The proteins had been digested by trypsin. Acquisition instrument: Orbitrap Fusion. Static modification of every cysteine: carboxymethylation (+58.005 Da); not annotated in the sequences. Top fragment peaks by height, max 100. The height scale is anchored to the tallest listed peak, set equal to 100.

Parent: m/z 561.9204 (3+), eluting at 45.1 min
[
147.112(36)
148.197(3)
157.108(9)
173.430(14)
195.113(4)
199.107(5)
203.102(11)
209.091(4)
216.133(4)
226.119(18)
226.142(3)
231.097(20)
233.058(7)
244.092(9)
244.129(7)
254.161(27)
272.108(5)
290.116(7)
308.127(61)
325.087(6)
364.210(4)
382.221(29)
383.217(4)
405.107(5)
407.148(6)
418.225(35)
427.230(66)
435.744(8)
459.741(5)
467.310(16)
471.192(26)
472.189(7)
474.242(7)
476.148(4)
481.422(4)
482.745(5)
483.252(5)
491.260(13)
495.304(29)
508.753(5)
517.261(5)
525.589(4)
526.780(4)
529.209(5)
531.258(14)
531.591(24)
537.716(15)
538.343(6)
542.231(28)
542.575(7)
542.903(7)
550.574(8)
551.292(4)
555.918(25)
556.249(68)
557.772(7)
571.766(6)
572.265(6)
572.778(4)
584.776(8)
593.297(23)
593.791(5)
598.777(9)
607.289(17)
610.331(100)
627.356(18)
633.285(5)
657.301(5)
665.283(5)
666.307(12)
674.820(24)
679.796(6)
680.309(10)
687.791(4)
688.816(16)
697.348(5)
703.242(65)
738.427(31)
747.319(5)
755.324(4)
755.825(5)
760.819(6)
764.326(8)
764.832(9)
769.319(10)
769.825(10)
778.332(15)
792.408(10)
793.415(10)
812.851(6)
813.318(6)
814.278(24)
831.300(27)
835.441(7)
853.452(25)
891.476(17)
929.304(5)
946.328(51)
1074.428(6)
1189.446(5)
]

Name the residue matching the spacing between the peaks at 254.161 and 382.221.
Observed 128.060, residue mass 128.059, matched to glutamine (Q).

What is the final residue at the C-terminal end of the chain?
K = lysine.

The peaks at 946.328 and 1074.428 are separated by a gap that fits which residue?
gap=128.100; residue=lysine (K); residue mass=128.095

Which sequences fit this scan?
#1 RPQLDKDQCAYCK 99%

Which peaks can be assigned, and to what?
610.331 -> b5; 556.249 -> p-NH3+++; 427.230 -> b7++; 703.242 -> y5; 308.127 -> y2; 946.328 -> y7; 147.112 -> y1; 418.225 -> b7-H2O++; 738.427 -> b6; 495.304 -> b4; 382.221 -> b3; 542.231 -> y4; 254.161 -> b2; 831.300 -> y6; 471.192 -> y3; 853.452 -> b7; 555.918 -> p-H2O+++; 814.278 -> y6-NH3; 226.119 -> internal PQ; 607.289 -> b10++; 688.816 -> b11++; 467.310 -> a4; 537.716 -> y8++; 491.260 -> b8++; 769.825 -> b12++ isotope; 769.319 -> b12++; 680.309 -> b11-NH3++; 598.777 -> b10-NH3++; 764.832 -> y12++ isotope; 244.092 -> internal DQ; 764.326 -> y12++; 290.116 -> y2-H2O; 233.058 -> internal CA; 835.441 -> b7-H2O; 244.129 -> internal DK; 572.265 -> b9++ isotope; 760.819 -> b12-NH3++; 571.766 -> b9++; 325.087 -> internal YC; 1074.428 -> y8; 405.107 -> internal DQC; 482.745 -> b8-NH3++; 929.304 -> y7-NH3; 755.825 -> y12-H2O++ isotope; 1189.446 -> y9; 697.348 -> internal PQLDKD; 755.324 -> y12-H2O++; 364.210 -> b3-H2O; 476.148 -> internal DQCA; 216.133 -> internal DK-CO

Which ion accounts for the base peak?
The peak at m/z 610.331 is assigned to b5, which represents the first 5 residues (RPQLD), charge 1+.